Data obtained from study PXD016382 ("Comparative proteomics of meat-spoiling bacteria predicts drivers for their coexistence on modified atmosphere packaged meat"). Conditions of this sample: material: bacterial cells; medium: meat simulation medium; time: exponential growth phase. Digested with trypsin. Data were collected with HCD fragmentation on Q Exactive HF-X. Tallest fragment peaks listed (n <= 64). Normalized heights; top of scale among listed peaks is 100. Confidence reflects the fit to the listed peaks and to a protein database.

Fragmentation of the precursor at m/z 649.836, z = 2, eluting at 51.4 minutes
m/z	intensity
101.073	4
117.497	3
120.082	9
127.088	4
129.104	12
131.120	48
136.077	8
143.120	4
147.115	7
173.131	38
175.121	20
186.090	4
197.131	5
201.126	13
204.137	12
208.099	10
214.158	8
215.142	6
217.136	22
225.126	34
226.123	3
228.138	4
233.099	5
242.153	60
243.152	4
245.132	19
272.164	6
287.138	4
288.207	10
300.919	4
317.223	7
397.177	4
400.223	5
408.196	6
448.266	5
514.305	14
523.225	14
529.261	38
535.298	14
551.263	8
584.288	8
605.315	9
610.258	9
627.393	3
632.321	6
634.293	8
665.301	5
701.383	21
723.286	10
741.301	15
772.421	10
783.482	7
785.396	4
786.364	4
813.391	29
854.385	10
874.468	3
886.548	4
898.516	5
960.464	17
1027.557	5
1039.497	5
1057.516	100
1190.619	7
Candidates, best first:
1. IQPFYDSMIGK | confident
Monoisotopic mass: 1297.6377 Da
Share of listed intensity explained: 58%
Bond coverage: 8 of 10
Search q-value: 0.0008
Residues whose order the peaks leave open: I1-Q2, Y5-D6
Fragment ions:
101.073	4	imm Q
117.497	3	unknown
120.082	9	imm F
127.088	4	unknown
129.104	12	y1-H2O
131.120	48	unknown
136.077	8	imm Y
143.120	4	unknown
147.115	7	y1
173.131	38	unknown
175.121	20	unknown
186.090	4	unknown
197.131	5	unknown
201.126	13	unknown
204.137	12	y2
208.099	10	unknown
214.158	8	a2
215.142	6	unknown
217.136	22	PF-CO internal
225.126	34	b2-NH3
226.123	3	QP internal
228.138	4	unknown
233.099	5	unknown
242.153	60	b2
243.152	4	unknown
245.132	19	PF internal
272.164	6	unknown
287.138	4	unknown
288.207	10	unknown
300.919	4	unknown
317.223	7	y3
397.177	4	unknown
400.223	5	unknown
408.196	6	PFY internal
448.266	5	y4
514.305	14	unknown
523.225	14	PFYD internal
529.261	38	y9^2+
535.298	14	y5
551.263	8	unknown
584.288	8	y10-H2O^2+
605.315	9	unknown
610.258	9	PFYDS internal
627.393	3	unknown
632.321	6	b5-NH3
634.293	8	unknown
665.301	5	unknown
701.383	21	unknown
723.286	10	unknown
741.301	15	PFYDSM internal
772.421	10	unknown
783.482	7	unknown
785.396	4	unknown
786.364	4	unknown
813.391	29	y7
854.385	10	unknown
874.468	3	unknown
886.548	4	unknown
898.516	5	unknown
960.464	17	y8
1027.557	5	unknown
1039.497	5	y9-H2O
1057.516	100	y9
1190.619	7	unknown